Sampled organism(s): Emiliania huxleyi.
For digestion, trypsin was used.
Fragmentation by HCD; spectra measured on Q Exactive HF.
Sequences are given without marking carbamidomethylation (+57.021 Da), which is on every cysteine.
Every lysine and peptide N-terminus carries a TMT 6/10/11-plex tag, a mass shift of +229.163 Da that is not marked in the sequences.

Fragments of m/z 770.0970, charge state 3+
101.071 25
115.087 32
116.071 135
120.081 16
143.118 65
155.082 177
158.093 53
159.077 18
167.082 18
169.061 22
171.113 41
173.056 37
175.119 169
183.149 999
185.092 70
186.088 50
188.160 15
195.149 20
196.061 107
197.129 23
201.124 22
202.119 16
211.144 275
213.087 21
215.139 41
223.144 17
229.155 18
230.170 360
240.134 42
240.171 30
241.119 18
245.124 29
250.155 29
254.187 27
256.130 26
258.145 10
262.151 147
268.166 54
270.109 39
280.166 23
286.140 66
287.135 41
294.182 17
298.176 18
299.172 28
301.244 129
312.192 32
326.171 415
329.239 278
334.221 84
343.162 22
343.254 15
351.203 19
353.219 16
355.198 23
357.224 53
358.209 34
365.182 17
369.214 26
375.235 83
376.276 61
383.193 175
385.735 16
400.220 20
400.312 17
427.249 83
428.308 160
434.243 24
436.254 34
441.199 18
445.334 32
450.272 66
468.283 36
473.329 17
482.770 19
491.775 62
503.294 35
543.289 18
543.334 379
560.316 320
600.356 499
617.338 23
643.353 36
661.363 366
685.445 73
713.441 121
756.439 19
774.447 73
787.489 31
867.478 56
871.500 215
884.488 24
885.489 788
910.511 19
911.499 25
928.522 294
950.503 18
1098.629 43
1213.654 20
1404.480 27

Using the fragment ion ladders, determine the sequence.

Precursor at m/z 770.0970 and 3+, hence neutral mass 2307.269 Da.

y ladder from the C-terminus, baseline water + proton = 19.018:
y1 175.119: +156.101 = R
y2 262.151: +87.032 = S
y3 375.235: +113.084 = L/I
y4 503.294: +128.059 = Q
y5 560.316: +57.022 = G
y6 661.363: +101.047 = T
y7 774.447: +113.084 = L/I
y8 871.500: +97.053 = P
y9 928.522: +57.022 = G
y11 1098.629: +170.107 = a mass that would fit A + V, or G + L/I
y12 1213.654: +115.025 = D
Delta mass, final y ion to intact peptide (MH+): 1094.62 = a gap (residues unknown)

b ions, from the N-terminus, starting at a proton (1.007):
b1 329.239: +328.232 = V with the terminal +229.16
b2 428.308: +99.069 = V
b3 543.334: +115.026 = D
b4 600.356: +57.022 = G
b5 713.441: +113.085 = L/I
b7 885.489: +172.048 = a mass that would fit D + G

b 885.489 plus y 1213.654 differs from the neutral mass plus two protons by 210.14 = a mass that would fit L/I + P

Combined: VVDGL<172.048><210.14>D<170.107>GPLTGQLSR. These steps give only the mass of each gap. Leu and Ile weigh the same, so both are written L.

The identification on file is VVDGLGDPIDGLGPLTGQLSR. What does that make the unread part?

GD accounts for the 172.048 gap (calc. 172.048).
PI accounts for the 210.14 gap (calc. 210.137).
GL accounts for the 170.107 gap (calc. 170.106).
Its calculated mass is 2307.264 Da, and the precursor gives 2307.269.

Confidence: 99%
Peak annotations: 101.071 [imm Q], 143.118 [internal GL-CO], 155.082 [internal GP], 158.093 [y1-NH3+], 159.077 [internal TG], 171.113 [internal GL], 173.056 [internal DG], 175.119 [y1+], 183.149 [internal PI-CO], 185.092 [internal DP-CO], 186.088 [internal GQ], 197.129 [internal LT-H2O], 201.124 [internal LS], 211.144 [internal PI], 213.087 [internal DP], 215.139 [internal LT], 230.170 [whole tag], 245.124 [y2-NH3+], 262.151 [y2+], 268.166 [internal LGP], 270.109 [internal GDP], 286.140 [internal DGL], 287.135 [internal TGQ], 294.182 [internal PLT-H2O], 299.172 [internal GQL], 301.244 [a1+], 312.192 [internal PLT], 326.171 [internal DPI], 329.239 [b1+], 343.162 [internal DGLG], 357.224 [y3-H2O+], 358.209 [y3-NH3+], 369.214 [internal GPLT], 375.235 [y3+], 383.193 [internal LGDP], 400.220 [internal LTGQ], 400.312 [a2+], 427.249 [y8-H2O++], 428.308 [b2+], 436.254 [y8++], 441.199 [internal DPID], 503.294 [y4+], 543.289 [y5-NH3+], 543.334 [b3+], 560.316 [y5+], 600.356 [b4+], 643.353 [y6-H2O+], 661.363 [y6+], 685.445 [a5+], 713.441 [b5+], 756.439 [y7-H2O+], 774.447 [y7+], 867.478 [b7-H2O+], 871.500 [y8+], 885.489 [b7+], 910.511 [y9-H2O+], 911.499 [y9-NH3+], 928.522 [y9+], 1098.629 [y11+], 1213.654 [y12+]